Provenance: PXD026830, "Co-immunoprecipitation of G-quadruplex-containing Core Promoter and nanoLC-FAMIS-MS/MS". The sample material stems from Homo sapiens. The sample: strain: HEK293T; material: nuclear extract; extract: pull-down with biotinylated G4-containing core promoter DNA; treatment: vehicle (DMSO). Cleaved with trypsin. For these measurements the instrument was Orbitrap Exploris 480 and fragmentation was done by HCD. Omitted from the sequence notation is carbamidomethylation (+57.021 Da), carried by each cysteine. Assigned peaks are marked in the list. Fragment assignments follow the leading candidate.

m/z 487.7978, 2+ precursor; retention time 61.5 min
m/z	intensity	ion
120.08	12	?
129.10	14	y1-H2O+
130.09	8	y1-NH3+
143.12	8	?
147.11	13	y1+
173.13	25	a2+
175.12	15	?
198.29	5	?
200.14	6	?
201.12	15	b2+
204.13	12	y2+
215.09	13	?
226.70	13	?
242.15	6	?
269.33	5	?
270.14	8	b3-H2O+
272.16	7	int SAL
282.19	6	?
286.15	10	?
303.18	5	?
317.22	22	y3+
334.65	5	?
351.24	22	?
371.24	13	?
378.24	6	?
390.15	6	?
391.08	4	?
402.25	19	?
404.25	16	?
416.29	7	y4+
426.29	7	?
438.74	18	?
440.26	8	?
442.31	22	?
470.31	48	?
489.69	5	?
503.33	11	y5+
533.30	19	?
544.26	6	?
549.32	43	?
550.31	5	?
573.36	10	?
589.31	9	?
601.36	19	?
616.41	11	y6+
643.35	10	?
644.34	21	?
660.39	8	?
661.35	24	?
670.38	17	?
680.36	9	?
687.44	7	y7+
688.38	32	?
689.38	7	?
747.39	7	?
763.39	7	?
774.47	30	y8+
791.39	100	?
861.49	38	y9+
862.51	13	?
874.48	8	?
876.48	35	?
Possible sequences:
* ISSALSVLGK (almost certain)
Formula: C43H79N11O14 | Precursor error: +0.3 ppm | Intensity explained: 24% | From protein: Zinc finger homeobox protein 4 (ZFHX4, Q86UP3) | Residues: 3173-3182 | Species: Homo sapiens